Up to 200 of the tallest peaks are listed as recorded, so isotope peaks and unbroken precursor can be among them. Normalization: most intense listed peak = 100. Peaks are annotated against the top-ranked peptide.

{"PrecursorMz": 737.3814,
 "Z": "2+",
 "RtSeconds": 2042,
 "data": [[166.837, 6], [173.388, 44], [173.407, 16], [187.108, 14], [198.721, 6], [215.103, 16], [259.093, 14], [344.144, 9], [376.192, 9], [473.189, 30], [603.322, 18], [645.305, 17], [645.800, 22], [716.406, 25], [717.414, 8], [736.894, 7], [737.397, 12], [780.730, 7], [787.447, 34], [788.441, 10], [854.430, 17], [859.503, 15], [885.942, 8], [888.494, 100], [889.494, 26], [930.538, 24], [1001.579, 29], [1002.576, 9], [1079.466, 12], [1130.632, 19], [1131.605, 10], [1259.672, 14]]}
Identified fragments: 187.108: a2 | 215.103: b2 | 259.093: internal EE | 344.144: b3 | 376.192: y3 | 473.189: b4 | 603.322: y5 | 716.406: y6 | 717.414: y6 iso1 | 787.447: y7 | 888.494: y8 | 889.494: y8 iso1 | 1001.579: y9 | 1002.576: y9 iso1 | 1130.632: y10 | 1259.672: y11
Peptide call: DVEEITALNLSNR 99%
PTMs: none
Monoisotopic mass: 1472.7471 Da
Precursor error: +0.8 ppm
Backbone bonds with an ion: 8 of 12
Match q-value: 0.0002
Measured neutral mass: 1472.748 Da

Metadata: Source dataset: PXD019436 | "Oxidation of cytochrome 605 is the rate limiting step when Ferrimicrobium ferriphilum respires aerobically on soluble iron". Organism: Ferrimicrobium acidiphilum DSM 19497. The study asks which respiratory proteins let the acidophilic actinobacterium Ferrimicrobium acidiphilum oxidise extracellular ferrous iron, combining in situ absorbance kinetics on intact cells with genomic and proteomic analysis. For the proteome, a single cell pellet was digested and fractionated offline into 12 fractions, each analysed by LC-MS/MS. Enzyme: trypsin. Precursors were fragmented using HCD; instrument: Orbitrap Fusion.